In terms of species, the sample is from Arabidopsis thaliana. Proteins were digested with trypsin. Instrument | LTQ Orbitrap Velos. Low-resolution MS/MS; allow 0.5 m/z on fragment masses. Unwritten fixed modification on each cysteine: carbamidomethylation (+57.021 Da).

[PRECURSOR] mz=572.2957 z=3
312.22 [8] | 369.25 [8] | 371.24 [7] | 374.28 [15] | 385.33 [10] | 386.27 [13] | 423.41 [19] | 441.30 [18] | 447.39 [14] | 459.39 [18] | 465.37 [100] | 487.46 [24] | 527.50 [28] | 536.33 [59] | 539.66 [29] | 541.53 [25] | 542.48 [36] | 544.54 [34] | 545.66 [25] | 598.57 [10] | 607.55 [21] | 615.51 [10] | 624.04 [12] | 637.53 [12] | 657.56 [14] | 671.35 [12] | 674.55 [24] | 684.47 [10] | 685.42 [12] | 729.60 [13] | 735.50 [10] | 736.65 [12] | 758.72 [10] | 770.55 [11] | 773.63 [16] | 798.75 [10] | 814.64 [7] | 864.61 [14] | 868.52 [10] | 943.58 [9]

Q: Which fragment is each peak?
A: y3 +AQR (374.28), y5 +LQ (615.51), y6 +N (729.60), y9²⁺ +NVE (536.33), b3 +KLE (371.24), b11²⁺ (607.55), b12²⁺ +Q (671.35)

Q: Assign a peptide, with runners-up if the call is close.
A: KLEEGSNVENLQAQR
Est. probability: 99%

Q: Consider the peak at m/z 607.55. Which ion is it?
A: The peak at m/z 607.55 comes from b11²⁺, that is, the first 11 residues (KLEEGSNVENL), charge 2+.

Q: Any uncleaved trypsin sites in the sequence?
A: Yes, 1: after K1.

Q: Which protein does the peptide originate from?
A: Protein MAEA homolog (MAEA, Q9M2V9), residues 107 to 121; number of other genes with the same peptide: 2.

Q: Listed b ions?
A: b3, b11 and b12.